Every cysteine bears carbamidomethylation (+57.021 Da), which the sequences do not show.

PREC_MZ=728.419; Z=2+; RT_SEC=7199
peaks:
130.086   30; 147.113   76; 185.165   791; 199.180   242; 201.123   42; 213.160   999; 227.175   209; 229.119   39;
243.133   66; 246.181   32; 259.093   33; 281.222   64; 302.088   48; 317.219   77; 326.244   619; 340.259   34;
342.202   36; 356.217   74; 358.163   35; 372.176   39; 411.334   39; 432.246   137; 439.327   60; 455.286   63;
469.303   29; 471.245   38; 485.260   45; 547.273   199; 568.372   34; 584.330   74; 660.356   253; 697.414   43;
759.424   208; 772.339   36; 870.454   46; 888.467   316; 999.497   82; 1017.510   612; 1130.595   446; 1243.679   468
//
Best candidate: VILLEEVLDDAVK
Probability correct: 99%
Could also be: none
Modified residues: none | Molecular formula: C66H114N14O22 | Calculated monoisotopic mass: 1454.8232 Da | Bond coverage: 11 of 12 | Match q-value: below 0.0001 | Protein: Arginine--tRNA ligase (argS, A0A3S6QN44) | Residues: 379-391 | Order not shown by the fragments: V1-I2
Marked peaks: 213.160 [b2], 185.165 [a2], 326.244 [b3], 1017.510 [y9], 1243.679 [y11], 1130.595 [y10], 888.467 [y8], 660.356 [y6], 199.180 [int. IL-CO], 227.175 [int. IL], 759.424 [y7], 547.273 [y5], 432.246 [y4], 999.497 [y9-H2O], 317.219 [y3], 147.113 [y1], 356.217 [int. LLE], 243.133 [int. LE], 439.327 [b4], 870.454 [y8-H2O], 485.260 [int. LLEE], 697.414 [b6], 201.123 [int. EV-CO], 411.334 [a4], 229.119 [int. EV], 372.176 [int. LEE], 471.245 [int. LEEV], 342.202 [int. EVL], 358.163 [int. EEV], 340.259 [int. ILL], 568.372 [b5], 259.093 [int. EE], 246.181 [y2], 130.086 [y1-NH3], 469.303 [int. ILLE]

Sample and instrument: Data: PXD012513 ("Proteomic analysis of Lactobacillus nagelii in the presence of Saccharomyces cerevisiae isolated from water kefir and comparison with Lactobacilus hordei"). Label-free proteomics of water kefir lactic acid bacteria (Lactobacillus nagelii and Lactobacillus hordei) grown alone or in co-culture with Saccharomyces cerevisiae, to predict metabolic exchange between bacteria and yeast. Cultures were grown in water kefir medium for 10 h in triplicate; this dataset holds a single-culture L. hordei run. Sample details: organism: Liquorilactobacillus hordei; strain: TMW 1.1822; material: whole culture cells; treatment: none (single culture); time: 10 hour; medium: water kefir medium. Proteins were subjected to digestion with trypsin. Setup: Q Exactive HF, HCD.